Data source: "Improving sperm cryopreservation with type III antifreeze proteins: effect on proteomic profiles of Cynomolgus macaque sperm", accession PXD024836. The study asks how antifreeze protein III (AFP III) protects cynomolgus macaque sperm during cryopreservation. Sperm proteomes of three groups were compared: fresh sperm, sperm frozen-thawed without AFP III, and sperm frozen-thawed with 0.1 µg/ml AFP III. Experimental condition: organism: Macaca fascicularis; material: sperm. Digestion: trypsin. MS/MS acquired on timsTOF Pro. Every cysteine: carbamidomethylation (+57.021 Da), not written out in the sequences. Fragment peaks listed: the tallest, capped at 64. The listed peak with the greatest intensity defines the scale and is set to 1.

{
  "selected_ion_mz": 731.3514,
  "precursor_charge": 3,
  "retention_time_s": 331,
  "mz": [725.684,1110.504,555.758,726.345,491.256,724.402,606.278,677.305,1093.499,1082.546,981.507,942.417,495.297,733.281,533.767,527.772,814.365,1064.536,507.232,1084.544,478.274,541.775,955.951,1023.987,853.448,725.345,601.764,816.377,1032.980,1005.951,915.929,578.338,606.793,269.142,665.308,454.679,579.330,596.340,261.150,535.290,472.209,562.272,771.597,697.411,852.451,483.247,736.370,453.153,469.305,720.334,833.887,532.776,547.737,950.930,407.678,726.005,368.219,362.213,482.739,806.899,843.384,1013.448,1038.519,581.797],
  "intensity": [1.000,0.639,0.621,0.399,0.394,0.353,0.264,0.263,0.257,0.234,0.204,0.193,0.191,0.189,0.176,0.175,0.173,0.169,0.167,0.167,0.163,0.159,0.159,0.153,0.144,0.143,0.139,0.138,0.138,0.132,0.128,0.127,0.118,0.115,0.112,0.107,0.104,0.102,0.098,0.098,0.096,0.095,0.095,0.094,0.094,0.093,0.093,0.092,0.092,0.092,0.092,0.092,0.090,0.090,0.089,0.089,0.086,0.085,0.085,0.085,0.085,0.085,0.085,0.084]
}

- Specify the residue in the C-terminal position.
  Lysine (K).

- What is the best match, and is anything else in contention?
  1. QRPLTQQETPAQHDAESQK: 99%

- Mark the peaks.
  407.678 is y7++, 478.274 is b4-NH3, 482.739 is b8-NH3++, 491.256 is b8++, 495.297 is b4, 507.232 is y9++, 532.776 is b9-H2O++, 541.775 is b9++, 555.758 is y10++, 562.272 is y5, 578.338 is b5-H2O, 579.330 is b5-NH3, 581.797 is b10-NH3++, 596.340 is b5, 606.278 is y11++, 677.305 is y6, 724.402 is b6, 725.345 is p-H2O+++, 725.684 is p-NH3+++, 806.899 is b14-H2O++, 814.365 is y7, 852.451 is b7, 915.929 is b16++, 942.417 is y8, 950.930 is b17-NH3++, 981.507 is b8, 1013.448 is y9, 1023.987 is y18-NH3++, 1064.536 is b9-H2O, 1082.546 is b9, 1093.499 is y10-NH3, 1110.504 is y10

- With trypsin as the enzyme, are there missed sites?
  None present.